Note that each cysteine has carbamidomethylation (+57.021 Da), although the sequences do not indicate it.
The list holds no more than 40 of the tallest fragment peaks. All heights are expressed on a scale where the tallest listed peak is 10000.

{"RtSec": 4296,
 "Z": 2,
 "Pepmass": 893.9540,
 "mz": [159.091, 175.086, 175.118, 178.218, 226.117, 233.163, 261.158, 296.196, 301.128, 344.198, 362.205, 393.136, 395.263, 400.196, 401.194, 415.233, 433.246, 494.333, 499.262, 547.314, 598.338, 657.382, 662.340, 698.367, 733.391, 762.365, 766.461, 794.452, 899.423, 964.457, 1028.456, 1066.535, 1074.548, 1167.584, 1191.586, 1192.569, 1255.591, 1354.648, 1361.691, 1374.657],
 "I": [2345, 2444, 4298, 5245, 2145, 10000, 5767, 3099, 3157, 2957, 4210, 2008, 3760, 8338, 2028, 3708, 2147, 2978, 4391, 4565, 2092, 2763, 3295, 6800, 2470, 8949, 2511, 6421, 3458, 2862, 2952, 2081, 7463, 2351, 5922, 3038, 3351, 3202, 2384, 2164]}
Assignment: FLTAVNLEHPEM(+15.99)LEK
Confidence: almost certain
Intensity explained: 42%
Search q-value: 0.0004
Protein match: Glutathione S-transferase kappa 1 (GSTK1, Q9Y2Q3)
Species: Homo sapiens
Observed mass: 1785.893 Da
Order not shown by the fragments: F1-L2, N6-L7, P10-K15
Fragment annotation:
m/z 233.163: a2
m/z 762.365: y6
m/z 698.367: y6-64
m/z 1191.586: y10-64
m/z 261.158: b2
m/z 362.205: b3
m/z 415.233: b4-18
m/z 899.423: y7
m/z 1255.591: y10
m/z 1354.648: y11
m/z 344.198: b3-18
m/z 1028.456: y8
m/z 1361.691: y12-64
m/z 433.246: b4

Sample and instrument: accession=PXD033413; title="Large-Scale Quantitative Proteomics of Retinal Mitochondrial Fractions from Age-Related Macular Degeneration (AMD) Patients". The sample was prepared from Homo sapiens. The peptides come from proteins digested with trypsin. Spectra were acquired on Orbitrap Fusion Lumos.